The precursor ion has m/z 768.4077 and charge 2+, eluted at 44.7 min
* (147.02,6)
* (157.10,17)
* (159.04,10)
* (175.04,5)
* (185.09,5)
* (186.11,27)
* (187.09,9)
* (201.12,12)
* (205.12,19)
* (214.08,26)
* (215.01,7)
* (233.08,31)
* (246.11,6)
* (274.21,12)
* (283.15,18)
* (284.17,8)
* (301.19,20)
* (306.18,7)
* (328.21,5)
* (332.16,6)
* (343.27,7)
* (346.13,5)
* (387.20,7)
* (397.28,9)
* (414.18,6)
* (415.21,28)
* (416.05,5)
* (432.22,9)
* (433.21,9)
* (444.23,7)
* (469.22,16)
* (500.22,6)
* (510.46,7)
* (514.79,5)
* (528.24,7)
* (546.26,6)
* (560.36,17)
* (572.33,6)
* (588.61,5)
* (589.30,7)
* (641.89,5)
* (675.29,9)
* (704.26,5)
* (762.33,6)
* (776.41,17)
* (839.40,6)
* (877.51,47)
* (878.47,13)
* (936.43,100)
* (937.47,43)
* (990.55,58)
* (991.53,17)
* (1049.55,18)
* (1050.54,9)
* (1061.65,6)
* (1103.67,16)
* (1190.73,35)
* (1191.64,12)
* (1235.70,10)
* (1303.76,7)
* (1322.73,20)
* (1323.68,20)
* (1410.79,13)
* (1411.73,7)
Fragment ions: 175.04 is y1, 560.36 is y5, 675.29 is y6, 776.41 is y7, 877.51 is y8, 990.55 is y9, 1103.67 is y10, 1190.73 is y11, 1303.76 is y12, 233.08 is b2, 346.13 is b3, 433.21 is b4, 546.26 is b5, 157.10 is y1-18, 328.21 is b3-18, 415.21 is b4-18, 528.24 is b5-18, 205.12 is a2, 416.05 is b4-18+i, 878.47 is y8+i, 991.53 is y9+i, 1191.64 is y11+i
Possible identities:
#1 TMISIITTDANISR [high]
Mods: none
Formula: C64H114N18O23S
Error: -1.1 ppm
Share of listed intensity explained: 41%
Bonds covered: 9 of 13
Precursor neutral mass: 1534.801 Da
Peptide ends: one end was not made by the enzyme
Stretches of unproven order: T1-M2, A10-S13

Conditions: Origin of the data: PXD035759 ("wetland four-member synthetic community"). Sample conditions: organism: Ruminiclostridium cellulolyticum + Desulfovibrio vulgaris + Methanospirillum hungatei + Methanosaeta concilii; strain: H10 + Hildenborough + JF-1 + GP6; material: cells (quad-culture cell pellet); medium: modified VM medium with 10 g/L cellulose. Protein cleavage by trypsin. Instrument used: LTQ Orbitrap Elite. Fragmentation used: HCD. The fragment scans are low resolution (about ±0.5 m/z).